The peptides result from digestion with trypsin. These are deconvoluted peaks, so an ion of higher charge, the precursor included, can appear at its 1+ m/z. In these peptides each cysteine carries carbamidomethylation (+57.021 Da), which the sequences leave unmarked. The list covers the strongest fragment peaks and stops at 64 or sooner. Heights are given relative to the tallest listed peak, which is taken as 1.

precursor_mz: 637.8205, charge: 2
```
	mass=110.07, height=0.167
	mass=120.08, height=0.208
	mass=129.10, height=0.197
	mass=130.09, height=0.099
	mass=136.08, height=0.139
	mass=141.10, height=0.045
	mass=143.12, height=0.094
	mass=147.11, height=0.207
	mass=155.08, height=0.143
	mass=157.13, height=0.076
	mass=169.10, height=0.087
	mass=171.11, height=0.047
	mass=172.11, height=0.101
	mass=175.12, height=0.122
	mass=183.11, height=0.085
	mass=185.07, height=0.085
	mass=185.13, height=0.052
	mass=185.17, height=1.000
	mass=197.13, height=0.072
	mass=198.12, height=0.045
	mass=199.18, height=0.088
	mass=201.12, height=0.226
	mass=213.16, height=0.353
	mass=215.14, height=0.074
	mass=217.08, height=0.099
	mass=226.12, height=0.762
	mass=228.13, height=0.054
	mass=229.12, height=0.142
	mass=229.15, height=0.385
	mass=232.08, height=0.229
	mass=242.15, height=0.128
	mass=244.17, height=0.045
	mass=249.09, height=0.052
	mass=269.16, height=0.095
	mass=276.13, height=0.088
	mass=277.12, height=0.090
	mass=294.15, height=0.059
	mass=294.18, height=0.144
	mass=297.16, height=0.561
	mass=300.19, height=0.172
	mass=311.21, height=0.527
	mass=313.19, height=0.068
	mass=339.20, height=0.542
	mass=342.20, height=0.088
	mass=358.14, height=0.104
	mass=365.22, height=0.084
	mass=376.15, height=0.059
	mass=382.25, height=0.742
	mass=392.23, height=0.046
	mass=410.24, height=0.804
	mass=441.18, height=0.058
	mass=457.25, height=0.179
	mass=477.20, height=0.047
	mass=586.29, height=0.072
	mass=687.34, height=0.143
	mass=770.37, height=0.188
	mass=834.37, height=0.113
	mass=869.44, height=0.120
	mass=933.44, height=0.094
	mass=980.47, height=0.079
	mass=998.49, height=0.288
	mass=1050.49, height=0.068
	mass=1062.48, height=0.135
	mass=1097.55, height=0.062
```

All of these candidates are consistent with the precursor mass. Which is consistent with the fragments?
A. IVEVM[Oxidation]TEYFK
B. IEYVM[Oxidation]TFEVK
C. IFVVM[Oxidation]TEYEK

Answer: A, IVEVM[Oxidation]TEYFK. Series b and y, matched ions: 10 for A, 3 for B and 1 for C.

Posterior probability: 99%
Annotation:
y1	147.11
y2	294.18
y3	457.25
y4	586.29
y5	687.34
y6	834.37
y7	933.44
y8	1062.48
b2	213.16
b3	342.20
y1-H2O	129.10
y1-NH3	130.09
y6-CH4SO	770.37
y7-CH4SO	869.44
y8-CH4SO	998.49
y9-CH4SO	1097.55
a2	185.17
internal EVM[Oxidation]T	477.20
immonium F	120.08
immonium Y	136.08